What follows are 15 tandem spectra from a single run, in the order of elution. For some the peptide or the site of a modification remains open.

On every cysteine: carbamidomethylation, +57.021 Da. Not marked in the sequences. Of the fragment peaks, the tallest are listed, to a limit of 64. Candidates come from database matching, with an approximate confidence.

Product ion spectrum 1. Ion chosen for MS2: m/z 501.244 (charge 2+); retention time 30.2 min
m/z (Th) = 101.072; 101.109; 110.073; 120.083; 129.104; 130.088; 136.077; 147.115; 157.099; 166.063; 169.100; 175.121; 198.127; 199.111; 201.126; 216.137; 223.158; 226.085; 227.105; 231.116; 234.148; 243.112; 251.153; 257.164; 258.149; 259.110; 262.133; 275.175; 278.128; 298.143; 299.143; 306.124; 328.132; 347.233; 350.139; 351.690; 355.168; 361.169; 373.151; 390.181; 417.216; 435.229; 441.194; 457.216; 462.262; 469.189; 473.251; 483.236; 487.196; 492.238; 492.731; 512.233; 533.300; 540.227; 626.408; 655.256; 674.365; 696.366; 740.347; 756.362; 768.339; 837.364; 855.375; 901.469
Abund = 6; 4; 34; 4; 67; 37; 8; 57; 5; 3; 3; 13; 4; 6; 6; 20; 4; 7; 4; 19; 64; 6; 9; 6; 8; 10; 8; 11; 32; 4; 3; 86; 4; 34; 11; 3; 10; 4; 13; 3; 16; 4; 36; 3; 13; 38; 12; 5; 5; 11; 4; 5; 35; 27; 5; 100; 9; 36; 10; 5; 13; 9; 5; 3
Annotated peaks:
147.115: y1
234.148: y2
347.233: y3
462.262: y4
533.300: y5
696.366: y6
417.216: y7++
306.124: b3
469.189: b4
540.227: b5
655.256: b6
328.132: b6++
768.339: b7
855.375: b8
129.104: y1-H2O
130.088: y1-NH3
216.137: y2-H2O
258.149: y5-H2O++
837.364: b8-H2O
278.128: a3
441.194: a4
512.233: a5
740.347: a7
492.238: parent-H2O++
492.731: parent-NH3++
201.126: internal-IS
350.139: internal-YAD
101.072: imm(Q)
101.109: imm(K)
110.073: imm(H)
136.077: imm(Y)
Shortlist:
#1 [-17.0265]-QGHYADISK [99%]
Calculated mass: 1000.4614 Da

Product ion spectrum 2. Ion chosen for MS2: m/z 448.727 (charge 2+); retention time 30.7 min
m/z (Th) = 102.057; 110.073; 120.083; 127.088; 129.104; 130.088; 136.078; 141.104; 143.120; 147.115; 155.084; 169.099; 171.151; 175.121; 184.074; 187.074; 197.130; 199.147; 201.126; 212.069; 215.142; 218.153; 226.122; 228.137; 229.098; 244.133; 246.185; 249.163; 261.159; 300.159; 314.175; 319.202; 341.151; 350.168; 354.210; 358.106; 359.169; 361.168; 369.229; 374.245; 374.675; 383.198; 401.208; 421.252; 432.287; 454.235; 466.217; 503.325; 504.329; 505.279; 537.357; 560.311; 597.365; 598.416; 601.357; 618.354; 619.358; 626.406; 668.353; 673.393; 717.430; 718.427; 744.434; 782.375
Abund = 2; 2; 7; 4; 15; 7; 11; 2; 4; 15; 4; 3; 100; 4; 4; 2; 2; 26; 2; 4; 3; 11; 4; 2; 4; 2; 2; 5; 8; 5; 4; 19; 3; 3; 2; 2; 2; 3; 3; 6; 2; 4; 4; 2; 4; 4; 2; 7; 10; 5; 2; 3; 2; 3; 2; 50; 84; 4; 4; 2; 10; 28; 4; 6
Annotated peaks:
147.115: y1
261.159: y2
374.245: y3
668.353: y5
229.098: b2
129.104: y1-H2O
130.088: y1-NH3
244.133: y2-NH3
212.069: b2-NH3
136.078: imm(Y)
Shortlist:
#1 NNYMINK [90%]
Calculated mass: 895.4222 Da

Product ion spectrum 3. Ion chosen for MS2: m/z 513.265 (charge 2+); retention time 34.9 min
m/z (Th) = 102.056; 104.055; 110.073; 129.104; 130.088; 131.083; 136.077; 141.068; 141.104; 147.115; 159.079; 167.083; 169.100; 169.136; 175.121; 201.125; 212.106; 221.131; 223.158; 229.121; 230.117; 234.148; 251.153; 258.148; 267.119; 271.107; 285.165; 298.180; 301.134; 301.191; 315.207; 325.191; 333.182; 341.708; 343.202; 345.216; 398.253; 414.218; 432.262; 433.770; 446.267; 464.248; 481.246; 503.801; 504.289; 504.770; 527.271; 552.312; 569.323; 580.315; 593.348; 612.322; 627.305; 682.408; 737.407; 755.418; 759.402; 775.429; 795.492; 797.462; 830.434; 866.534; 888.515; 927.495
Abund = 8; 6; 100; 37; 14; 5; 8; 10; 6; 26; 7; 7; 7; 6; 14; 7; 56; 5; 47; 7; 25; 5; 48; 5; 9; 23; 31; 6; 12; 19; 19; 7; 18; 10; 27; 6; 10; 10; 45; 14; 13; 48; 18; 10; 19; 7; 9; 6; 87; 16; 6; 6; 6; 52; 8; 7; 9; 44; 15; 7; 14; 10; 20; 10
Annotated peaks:
271.107: y2
481.246: y4
580.315: y5
755.418: b7
527.271: b5-H2O
737.407: b7-H2O
102.056: a1
159.079: a2
104.055: imm(M)
110.073: imm(H)
Shortlist:
#1 EGMKVPIHD [90%]
Calculated mass: 1024.5012 Da

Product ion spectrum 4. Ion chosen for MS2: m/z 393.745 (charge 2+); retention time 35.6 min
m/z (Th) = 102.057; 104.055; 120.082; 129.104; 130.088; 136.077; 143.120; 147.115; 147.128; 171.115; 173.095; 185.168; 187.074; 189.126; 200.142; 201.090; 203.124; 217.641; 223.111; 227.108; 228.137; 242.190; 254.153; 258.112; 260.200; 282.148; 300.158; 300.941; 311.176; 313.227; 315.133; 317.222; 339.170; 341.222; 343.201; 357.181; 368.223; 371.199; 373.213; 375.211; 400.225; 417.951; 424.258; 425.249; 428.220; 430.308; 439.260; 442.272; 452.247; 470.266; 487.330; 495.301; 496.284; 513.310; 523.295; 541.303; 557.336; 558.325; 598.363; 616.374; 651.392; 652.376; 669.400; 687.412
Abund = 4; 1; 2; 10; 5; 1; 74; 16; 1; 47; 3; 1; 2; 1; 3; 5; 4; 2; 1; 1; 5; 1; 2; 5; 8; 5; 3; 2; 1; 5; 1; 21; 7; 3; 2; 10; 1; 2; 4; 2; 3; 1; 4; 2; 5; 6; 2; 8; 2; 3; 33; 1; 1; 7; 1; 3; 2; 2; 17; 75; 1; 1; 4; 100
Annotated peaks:
147.115: y1
260.200: y2
317.222: y3
430.308: y4
487.330: y5
616.374: y6
687.412: y7
171.115: b2
300.158: b3
357.181: b4
470.266: b5
129.104: y1-H2O
130.088: y1-NH3
242.190: y2-H2O
598.363: y6-H2O
669.400: y7-H2O
282.148: b3-H2O
339.170: b4-H2O
143.120: a2
442.272: a5
173.095: internal-AE-CO
187.074: internal-EG
201.090: internal-AE
228.137: internal-GLG
258.112: internal-AEG
341.222: internal-GLGI
371.199: internal-AEGL
102.057: imm(E)
Shortlist:
#1 VAEGLGIK [99%]
Calculated mass: 785.4647 Da

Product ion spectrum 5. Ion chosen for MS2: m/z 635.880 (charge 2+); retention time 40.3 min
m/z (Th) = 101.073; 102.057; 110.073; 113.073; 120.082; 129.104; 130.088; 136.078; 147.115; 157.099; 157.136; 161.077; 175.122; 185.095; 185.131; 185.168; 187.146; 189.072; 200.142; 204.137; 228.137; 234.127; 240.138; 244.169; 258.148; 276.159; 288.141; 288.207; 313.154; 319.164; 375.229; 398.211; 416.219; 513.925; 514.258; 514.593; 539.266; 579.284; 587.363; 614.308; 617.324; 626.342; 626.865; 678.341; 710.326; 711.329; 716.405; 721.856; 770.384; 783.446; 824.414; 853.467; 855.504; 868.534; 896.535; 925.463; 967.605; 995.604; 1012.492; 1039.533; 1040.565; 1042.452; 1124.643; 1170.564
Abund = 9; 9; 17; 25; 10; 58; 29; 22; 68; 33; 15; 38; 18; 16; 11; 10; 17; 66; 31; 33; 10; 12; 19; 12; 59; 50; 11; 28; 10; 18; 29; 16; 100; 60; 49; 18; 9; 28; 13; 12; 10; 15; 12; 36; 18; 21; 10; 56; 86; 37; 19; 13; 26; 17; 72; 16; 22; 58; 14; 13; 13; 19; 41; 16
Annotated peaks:
147.115: y1
276.159: y2
375.229: y3
783.446: b7
896.535: b8
995.604: b9
1124.643: b10
129.104: y1-H2O
130.088: y1-NH3
258.148: y2-H2O
185.168: a2
868.534: a8
967.605: a9
102.057: imm(E)
Shortlist:
#1 VIRDELGIVEK [90%]
Calculated mass: 1269.7293 Da

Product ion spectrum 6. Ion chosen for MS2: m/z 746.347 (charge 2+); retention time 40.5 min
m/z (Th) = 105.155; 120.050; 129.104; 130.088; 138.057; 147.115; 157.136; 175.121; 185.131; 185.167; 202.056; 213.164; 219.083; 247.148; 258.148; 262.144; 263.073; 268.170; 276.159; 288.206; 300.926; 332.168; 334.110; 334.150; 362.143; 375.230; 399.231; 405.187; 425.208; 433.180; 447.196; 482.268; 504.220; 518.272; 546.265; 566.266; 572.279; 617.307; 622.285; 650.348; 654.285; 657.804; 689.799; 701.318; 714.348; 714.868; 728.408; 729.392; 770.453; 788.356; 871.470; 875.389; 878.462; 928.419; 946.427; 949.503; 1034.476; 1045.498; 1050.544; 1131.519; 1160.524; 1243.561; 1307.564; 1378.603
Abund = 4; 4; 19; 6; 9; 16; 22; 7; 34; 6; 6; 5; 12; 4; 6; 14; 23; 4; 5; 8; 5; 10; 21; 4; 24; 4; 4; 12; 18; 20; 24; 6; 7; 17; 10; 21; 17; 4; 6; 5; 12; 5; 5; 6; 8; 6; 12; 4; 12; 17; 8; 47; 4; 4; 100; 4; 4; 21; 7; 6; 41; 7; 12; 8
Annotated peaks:
147.115: y1
262.144: y2
425.208: y3
572.279: y4
701.318: y5
788.356: y6
875.389: y7
946.427: y8
1045.498: y9
1160.524: y10
1307.564: y11
654.285: y11++
1378.603: y12
689.799: y12++
185.131: b2
332.168: b3
447.196: b4
546.265: b5
617.307: b6
129.104: y1-H2O
130.088: y1-NH3
928.419: y8-H2O
1243.561: y11-CH4SO
622.285: y11-CH4SO++
657.804: y12-CH4SO++
268.170: b3-CH4SO
482.268: b5-CH4SO
157.136: a2
518.272: a5
714.348: parent-CH4SO++
219.083: internal-AM[+15.9949]
258.148: internal-VAS
263.073: internal-M[+15.9949]D
334.110: internal-AM[+15.9949]D
362.143: internal-M[+15.9949]DV
433.180: internal-AM[+15.9949]DV
Shortlist:
#1 IAM[+15.9949]DVASSEFYDK [99%]
Calculated mass: 1490.6599 Da

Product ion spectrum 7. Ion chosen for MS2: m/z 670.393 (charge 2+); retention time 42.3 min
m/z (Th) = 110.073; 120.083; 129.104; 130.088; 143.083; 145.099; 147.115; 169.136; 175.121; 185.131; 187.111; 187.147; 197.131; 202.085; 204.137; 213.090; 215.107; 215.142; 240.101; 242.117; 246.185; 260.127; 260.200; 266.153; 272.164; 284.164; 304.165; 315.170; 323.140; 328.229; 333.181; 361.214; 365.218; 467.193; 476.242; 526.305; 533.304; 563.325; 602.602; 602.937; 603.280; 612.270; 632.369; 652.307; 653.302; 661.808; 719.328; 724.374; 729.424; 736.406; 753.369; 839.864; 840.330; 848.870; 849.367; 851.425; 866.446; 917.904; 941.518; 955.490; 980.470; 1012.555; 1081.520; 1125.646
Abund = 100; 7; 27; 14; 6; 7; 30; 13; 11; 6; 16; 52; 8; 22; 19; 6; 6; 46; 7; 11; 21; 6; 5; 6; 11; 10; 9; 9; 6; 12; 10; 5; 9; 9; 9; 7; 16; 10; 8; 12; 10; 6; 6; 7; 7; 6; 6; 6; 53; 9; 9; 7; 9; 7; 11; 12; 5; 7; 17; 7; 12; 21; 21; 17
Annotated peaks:
147.115: y1
260.200: y2
941.518: y8
1012.555: y9
1125.646: y10
563.325: y10++
215.142: b2
328.229: b3
129.104: y1-H2O
130.088: y1-NH3
197.131: b2-H2O
187.147: a2
110.073: imm(H)
Shortlist:
#1 TLLATDQSHLLK [90%]
Calculated mass: 1338.7507 Da

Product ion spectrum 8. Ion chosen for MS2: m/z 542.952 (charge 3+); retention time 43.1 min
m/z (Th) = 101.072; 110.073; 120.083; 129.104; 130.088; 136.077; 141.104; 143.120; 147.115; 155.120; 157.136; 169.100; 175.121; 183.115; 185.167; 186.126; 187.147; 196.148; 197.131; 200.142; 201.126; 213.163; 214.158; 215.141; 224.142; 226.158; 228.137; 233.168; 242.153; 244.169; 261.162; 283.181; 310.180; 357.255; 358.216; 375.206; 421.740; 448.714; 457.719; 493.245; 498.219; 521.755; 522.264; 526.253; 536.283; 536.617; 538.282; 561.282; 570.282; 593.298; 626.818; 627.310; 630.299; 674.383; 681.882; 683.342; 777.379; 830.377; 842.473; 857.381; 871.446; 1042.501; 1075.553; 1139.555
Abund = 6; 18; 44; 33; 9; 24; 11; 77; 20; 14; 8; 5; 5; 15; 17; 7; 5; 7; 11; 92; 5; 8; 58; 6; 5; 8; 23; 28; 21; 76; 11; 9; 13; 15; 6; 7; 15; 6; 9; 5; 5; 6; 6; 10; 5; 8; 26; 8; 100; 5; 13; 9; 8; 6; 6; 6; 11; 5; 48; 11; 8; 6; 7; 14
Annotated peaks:
147.115: y1
310.180: y2
857.381: y7
493.245: y8++
1042.501: y9
521.755: y9++
1139.555: y10
570.282: y10++
626.818: y11++
228.137: b2
375.206: b3
129.104: y1-H2O
130.088: y1-NH3
522.264: y4-CH4SO
1075.553: y10-CH4SO
538.282: y10-CH4SO++
200.142: a2
283.181: internal-PGK
358.216: internal-FIP
120.083: imm(F)
136.077: imm(Y)
Shortlist:
#1 NIFIPGKGDVM[+15.9949]EYK [99%]
Calculated mass: 1625.8123 Da

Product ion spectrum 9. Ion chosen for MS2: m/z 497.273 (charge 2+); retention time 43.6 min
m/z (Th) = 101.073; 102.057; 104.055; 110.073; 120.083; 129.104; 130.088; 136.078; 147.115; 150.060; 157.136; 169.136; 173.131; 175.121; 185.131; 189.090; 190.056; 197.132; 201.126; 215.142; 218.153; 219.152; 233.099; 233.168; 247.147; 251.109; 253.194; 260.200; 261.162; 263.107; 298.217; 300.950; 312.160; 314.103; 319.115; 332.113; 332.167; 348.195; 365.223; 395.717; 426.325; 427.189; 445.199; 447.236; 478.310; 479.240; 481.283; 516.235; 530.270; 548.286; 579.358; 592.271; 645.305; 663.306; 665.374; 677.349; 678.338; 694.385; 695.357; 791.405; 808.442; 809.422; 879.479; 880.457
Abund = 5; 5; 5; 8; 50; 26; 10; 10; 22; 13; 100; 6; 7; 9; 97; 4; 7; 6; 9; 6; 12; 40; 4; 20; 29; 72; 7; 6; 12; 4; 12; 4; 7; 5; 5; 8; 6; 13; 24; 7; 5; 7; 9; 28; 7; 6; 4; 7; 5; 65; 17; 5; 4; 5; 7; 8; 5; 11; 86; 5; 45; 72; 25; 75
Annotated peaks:
147.115: y1
218.153: y2
365.223: y3
478.310: y4
579.358: y5
694.385: y6
809.422: y7
880.457: y8
185.131: b2
516.235: b5
129.104: y1-H2O
130.088: y1-NH3
201.126: y2-NH3
348.195: y3-NH3
791.405: y7-H2O
157.136: a2
314.103: internal-DDT-H2O
332.113: internal-DDT
445.199: internal-DDTL
120.083: imm(F)
Shortlist:
#1 IADDTLFAK [99%]
Calculated mass: 992.5179 Da
Likely also present: IAIFTGTNR (2+, m/z 496.79): y1 175.121, b3 298.217, y4 447.236, y5 548.286, y6 695.357, y7 808.442, y8 879.479

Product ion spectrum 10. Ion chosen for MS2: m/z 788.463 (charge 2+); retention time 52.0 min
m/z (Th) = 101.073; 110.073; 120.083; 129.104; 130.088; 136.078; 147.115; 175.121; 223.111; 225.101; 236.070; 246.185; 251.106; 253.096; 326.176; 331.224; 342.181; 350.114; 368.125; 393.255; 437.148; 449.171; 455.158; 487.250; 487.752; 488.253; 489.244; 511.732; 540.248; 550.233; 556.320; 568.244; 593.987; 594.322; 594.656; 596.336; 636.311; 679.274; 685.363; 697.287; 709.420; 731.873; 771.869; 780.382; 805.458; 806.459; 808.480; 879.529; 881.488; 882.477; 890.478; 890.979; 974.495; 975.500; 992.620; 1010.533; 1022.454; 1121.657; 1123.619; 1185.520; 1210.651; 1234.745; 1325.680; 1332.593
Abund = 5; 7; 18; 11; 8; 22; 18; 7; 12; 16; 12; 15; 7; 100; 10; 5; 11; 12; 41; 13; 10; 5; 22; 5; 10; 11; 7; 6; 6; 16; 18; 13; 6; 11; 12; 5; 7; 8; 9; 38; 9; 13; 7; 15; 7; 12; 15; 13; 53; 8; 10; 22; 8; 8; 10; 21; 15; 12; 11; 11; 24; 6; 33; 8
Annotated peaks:
175.121: y1
596.336: y5
709.420: y6
879.529: y8
992.620: y9
1121.657: y10
1234.745: y11
342.181: b3
101.073: imm(Q)
110.073: imm(H)
Shortlist:
#1 VNQLELAVINLHGR [90%]
Calculated mass: 1574.8893 Da
Likely also present: DHDSLEPVEYFVK (2+, m/z 789.39): y1 147.115, y2 246.185, b2 253.096, b3 368.125, y3 393.255, b4 455.158, y4 556.320, b5 568.244, y5 685.363, b6 697.287, y7 881.488, y8 1010.533, b9 1022.454, y9 1123.619, b10 1185.520, y10 1210.651, y11 1325.680, b11 1332.593

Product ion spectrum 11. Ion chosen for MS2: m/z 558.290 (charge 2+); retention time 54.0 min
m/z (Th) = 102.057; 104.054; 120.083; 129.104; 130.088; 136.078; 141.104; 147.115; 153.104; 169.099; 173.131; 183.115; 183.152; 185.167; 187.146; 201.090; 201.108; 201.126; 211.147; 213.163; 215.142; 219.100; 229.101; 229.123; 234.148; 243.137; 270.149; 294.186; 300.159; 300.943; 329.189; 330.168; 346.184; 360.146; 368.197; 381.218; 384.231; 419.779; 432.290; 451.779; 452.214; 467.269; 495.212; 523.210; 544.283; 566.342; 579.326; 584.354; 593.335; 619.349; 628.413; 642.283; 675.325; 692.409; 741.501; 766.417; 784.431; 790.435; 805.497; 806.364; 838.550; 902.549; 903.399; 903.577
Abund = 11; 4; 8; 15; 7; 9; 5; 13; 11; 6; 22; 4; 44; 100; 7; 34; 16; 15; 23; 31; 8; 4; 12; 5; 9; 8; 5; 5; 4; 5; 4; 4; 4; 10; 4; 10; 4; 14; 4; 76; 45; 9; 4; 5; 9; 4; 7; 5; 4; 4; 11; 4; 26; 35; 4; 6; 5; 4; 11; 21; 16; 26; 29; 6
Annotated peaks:
147.115: y1
234.148: y2
381.218: y3
544.283: y4
675.325: y5
806.364: y6
452.214: y7++
213.163: b2
129.104: y1-H2O
130.088: y1-NH3
185.167: a2
360.146: internal-PMM
523.210: internal-PMMY
104.054: imm(M)
120.083: imm(F)
136.078: imm(Y)
Shortlist:
#1 VIPMMYFSK [90%]
Calculated mass: 1114.5555 Da
Likely also present: IVPIIM[+15.9949]LTAK (2+, m/z 557.86): y5 579.326, y6 692.409, y7 805.497, y8 902.549

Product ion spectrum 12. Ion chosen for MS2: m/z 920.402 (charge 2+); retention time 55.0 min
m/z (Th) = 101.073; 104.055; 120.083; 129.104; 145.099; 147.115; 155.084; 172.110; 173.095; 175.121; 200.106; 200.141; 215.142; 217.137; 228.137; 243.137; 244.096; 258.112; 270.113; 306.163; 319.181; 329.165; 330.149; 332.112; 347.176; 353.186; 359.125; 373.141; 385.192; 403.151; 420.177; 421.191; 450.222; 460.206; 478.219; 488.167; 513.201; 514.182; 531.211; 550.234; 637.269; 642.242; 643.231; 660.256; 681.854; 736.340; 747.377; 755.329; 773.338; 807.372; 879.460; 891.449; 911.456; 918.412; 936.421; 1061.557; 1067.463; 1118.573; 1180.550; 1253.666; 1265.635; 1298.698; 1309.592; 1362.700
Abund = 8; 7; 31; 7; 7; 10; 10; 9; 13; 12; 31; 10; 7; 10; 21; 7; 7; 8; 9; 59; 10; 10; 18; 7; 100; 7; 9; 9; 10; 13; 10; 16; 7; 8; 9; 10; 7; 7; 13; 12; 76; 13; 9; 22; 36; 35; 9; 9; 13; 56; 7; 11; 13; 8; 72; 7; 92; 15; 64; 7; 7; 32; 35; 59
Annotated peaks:
175.121: y1
306.163: y2
421.191: y3
550.234: y4
637.269: y5
736.340: y6
807.372: y7
936.421: y8
1067.463: y9
1180.550: y10
1309.592: y11
173.095: b2
403.151: b4
531.211: b5
660.256: b6
773.338: b7
918.412: y8-H2O
155.084: b2-H2O
270.113: b3-H2O
513.201: b5-H2O
514.182: b5-NH3
642.242: b6-H2O
643.231: b6-NH3
755.329: b7-H2O
145.099: a2
215.142: internal-EL-CO
243.137: internal-EL
244.096: internal-DQ
258.112: internal-QE
332.112: internal-TDD
359.125: internal-DDQ
373.141: internal-DQE
488.167: internal-DDQE
101.073: imm(Q)
104.055: imm(M)
Shortlist:
#1 ATDDQELMEAVSEDMR [99%]
Calculated mass: 1838.7662 Da
Likely also present: QAFMPFGGINM[+15.9949]ANNALK (2+, m/z 920.46): y1 147.115, b2 200.106, b3 347.176, b4 478.219, y8 891.449, y10 1061.557, y11 1118.573, y13 1362.700

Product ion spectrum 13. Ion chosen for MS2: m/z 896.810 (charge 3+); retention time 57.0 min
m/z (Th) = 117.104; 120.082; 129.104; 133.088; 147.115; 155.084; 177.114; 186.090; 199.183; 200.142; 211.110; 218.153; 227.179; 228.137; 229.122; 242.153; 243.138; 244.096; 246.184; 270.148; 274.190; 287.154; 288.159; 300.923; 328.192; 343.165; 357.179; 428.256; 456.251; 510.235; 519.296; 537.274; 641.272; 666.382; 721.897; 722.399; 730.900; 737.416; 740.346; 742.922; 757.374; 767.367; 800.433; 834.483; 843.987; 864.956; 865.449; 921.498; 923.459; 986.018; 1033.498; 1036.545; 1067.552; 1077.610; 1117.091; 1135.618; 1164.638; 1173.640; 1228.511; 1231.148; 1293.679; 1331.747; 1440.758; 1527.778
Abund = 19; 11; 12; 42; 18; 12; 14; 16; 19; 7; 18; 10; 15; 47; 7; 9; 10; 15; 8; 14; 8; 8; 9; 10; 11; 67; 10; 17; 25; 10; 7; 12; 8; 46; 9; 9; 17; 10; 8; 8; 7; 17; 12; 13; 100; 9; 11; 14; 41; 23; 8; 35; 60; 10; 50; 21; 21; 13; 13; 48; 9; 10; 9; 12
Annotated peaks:
147.115: y1
218.153: y2
742.922: y13++
800.433: y14++
864.956: y15++
921.498: y16++
986.018: y17++
1067.552: y18++
1117.091: y19++
1173.640: y20++
1231.148: y21++
228.137: b2
343.165: b3
456.251: b4
129.104: y1-H2O
211.110: b2-NH3
200.142: a2
428.256: a4
270.148: internal-SSI-H2O
288.159: internal-SSI
328.192: internal-DIV
357.179: internal-QDI
Shortlist:
#1 VQDIVYELEDQVEPLREQSSIAK [99%]
Calculated mass: 2687.3654 Da

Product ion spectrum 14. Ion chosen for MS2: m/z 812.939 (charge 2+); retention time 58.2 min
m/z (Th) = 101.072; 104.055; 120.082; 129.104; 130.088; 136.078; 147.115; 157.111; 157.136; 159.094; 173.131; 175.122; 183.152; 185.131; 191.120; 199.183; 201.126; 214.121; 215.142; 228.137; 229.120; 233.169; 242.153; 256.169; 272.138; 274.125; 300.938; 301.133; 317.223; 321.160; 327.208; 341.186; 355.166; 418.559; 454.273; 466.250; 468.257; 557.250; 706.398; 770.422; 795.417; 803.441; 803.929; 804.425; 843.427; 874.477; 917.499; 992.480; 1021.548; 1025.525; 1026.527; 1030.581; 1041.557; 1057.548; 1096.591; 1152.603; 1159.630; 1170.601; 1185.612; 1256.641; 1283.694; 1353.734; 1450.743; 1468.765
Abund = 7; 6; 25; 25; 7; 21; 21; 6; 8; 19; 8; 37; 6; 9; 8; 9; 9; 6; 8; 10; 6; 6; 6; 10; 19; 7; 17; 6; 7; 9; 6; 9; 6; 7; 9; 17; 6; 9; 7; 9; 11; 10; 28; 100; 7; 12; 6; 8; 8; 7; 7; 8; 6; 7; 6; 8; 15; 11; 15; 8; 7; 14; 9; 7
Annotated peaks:
175.122: y1
466.250: y3
1096.591: y8
1353.734: y11
1468.765: y12
272.138: b2
770.422: b7
917.499: b8
1030.581: b9
1159.630: b10
1450.743: b12
157.111: y1-H2O
321.160: y2-NH3
803.929: parent-H2O++
804.425: parent-NH3++
173.131: internal-SI-CO
201.126: internal-SI
242.153: internal-LQ
101.072: imm(Q)
120.082: imm(F)
136.078: imm(Y)
Shortlist:
#1 RDGSILQFIEQYR [99%]
Calculated mass: 1623.8369 Da

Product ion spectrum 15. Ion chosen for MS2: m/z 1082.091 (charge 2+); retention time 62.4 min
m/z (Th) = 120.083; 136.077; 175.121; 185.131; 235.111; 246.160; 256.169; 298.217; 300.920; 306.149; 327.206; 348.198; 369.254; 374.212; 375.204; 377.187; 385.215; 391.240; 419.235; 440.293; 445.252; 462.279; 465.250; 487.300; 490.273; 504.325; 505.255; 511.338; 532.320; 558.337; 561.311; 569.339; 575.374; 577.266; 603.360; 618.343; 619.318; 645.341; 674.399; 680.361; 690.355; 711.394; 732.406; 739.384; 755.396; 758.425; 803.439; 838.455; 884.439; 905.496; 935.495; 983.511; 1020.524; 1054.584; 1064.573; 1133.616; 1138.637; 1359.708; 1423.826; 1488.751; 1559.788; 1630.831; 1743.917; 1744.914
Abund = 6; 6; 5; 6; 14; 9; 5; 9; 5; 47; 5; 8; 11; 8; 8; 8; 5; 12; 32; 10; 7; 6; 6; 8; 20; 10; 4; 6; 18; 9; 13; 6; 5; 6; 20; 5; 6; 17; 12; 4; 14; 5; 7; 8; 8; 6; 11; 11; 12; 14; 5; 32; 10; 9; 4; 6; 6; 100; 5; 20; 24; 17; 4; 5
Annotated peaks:
1138.637: y10
561.311: y10-NH3++
935.495: b17-H2O++
120.083: imm(F)
136.077: imm(Y)
Shortlist:
#1 IYQSTFTALTNLVNHAIEK [60%]

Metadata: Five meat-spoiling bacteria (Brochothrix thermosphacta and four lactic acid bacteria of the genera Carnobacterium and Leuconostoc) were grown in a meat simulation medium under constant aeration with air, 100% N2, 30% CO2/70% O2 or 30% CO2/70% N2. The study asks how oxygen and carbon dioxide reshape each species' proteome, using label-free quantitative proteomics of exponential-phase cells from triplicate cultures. Sample conditions: material: bacterial cells; medium: meat simulation medium; time: exponential growth phase. Protein digestion was performed with trypsin. Spectra were acquired by HCD fragmentation; the instrument was Q Exactive HF-X.